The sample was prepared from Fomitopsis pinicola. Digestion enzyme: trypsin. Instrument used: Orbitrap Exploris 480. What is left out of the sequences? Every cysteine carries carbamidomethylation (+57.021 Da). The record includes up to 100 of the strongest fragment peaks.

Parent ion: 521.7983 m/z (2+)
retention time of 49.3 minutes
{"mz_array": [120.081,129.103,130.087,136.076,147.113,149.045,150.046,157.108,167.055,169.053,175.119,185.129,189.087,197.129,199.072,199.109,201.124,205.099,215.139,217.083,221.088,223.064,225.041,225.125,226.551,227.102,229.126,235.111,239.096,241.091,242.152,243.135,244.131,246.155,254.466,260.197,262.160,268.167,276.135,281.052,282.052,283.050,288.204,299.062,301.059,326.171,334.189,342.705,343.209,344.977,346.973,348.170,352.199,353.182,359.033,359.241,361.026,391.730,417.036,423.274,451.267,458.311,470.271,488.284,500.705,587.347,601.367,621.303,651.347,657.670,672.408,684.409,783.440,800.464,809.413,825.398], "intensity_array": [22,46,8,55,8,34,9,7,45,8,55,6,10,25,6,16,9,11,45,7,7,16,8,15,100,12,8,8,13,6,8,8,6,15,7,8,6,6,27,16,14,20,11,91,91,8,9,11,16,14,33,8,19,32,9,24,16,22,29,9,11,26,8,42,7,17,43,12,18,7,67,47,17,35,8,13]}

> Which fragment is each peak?
- 175.119: y1
- 246.155: y2
- 359.241: y3
- 488.284: y4
- 601.367: y5
- 672.408: y6
- 800.464: y7
- 243.135: b2
- 157.108: y1-H2O
- 470.271: y4-H2O
- 783.440: y7-NH3
- 391.730: y7-H2O^2+
- 225.125: b2-H2O
- 353.182: b3-H2O
- 215.139: a2

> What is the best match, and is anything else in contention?
ELQAIELAR, 99%
Likely also present: LTHVAEINPEVLAR [z=3] - b3 352.199, b4 451.267, y4 458.311, b6 651.347, y6 684.409